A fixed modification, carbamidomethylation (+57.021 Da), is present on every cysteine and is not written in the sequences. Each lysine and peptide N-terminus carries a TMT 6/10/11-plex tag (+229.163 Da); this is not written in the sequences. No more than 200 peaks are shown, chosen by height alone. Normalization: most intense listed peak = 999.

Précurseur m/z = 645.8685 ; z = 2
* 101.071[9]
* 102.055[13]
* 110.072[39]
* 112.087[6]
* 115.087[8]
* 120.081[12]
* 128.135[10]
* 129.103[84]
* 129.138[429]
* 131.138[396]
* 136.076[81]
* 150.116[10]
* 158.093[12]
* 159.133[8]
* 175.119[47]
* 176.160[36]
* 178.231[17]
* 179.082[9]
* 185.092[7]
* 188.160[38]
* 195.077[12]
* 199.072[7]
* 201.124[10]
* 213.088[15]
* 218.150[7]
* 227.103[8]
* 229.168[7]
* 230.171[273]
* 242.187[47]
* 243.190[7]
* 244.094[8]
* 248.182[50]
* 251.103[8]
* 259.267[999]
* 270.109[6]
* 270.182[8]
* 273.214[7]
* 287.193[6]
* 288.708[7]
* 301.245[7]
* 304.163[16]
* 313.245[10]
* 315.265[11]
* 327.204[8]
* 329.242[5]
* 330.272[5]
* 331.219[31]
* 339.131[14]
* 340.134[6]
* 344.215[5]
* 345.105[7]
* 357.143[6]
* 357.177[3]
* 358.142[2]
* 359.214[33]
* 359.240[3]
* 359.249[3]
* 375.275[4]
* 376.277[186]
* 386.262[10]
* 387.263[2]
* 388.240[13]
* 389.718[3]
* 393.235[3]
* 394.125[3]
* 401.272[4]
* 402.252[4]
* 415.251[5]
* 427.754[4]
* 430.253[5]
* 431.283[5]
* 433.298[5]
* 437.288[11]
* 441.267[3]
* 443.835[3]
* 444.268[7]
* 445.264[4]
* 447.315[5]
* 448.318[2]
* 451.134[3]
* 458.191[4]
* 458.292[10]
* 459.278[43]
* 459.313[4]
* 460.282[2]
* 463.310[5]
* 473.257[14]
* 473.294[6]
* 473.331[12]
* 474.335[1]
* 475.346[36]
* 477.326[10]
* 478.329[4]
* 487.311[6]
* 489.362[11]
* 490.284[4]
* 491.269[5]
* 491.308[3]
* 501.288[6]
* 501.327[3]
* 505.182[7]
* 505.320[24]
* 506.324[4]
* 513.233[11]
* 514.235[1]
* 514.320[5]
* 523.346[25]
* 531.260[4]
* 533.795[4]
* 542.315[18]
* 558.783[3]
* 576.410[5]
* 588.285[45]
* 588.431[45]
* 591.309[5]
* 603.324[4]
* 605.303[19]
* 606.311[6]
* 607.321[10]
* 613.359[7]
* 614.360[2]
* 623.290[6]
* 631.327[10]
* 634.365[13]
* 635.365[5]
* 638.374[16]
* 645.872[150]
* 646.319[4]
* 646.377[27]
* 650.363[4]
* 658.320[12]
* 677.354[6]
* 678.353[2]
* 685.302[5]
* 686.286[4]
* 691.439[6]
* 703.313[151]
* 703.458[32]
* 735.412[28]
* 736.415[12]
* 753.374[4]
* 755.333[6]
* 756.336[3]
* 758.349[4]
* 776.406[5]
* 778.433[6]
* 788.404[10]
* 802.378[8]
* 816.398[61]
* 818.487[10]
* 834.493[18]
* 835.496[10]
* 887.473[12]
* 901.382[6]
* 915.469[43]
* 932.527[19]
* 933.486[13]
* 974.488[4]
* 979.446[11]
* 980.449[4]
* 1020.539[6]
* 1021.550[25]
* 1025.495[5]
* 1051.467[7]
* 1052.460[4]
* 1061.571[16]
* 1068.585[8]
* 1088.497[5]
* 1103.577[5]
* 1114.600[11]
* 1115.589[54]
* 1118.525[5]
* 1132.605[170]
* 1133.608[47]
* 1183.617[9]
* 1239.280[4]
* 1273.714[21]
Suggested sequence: ENDDLVK
Confidence in the match: almost certain
Modifications: only the fixed ones; Chemical formula: C50[13C]8H97N11[15N]2O19; Calculated mass: 1289.7233 Da; Intensity explained: 43%; Bond coverage: 6 of 6; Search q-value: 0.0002; Taxon: Bacillus subtilis; Observed mass: 1289.722 Da; Order not shown by the fragments: none
Interpreted peaks: 376.277: y1, 475.346: y2, 588.431: y3, 703.458: y4, 818.487: y5, 932.527: y6, 359.214: b1, 473.257: b2, 588.285: b3, 703.313: b4, 816.398: b5, 915.469: b6, 359.249: y1-NH3, 685.302: b4-H2O, 686.286: b4-NH3, 331.219: a1, 445.264: a2, 788.404: a5, 887.473: a6, 645.872: p^2, 345.105: internal NDD, 458.191: internal NDDL, 102.055: E immonium, 230.171: whole tag, 128.135: tag reporter, 129.138: tag reporter, 131.138: tag reporter, 646.377: p^2 13C

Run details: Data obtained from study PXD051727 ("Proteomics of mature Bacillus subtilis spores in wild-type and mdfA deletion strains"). The origin of the sample is Bacillus subtilis PY79. Experimental condition: strain: PY79; material: mature spores; extract: high pH reversed-phase peptide fraction; fraction: 1. Proteolysis: trypsin. Spectra were acquired on Orbitrap Fusion.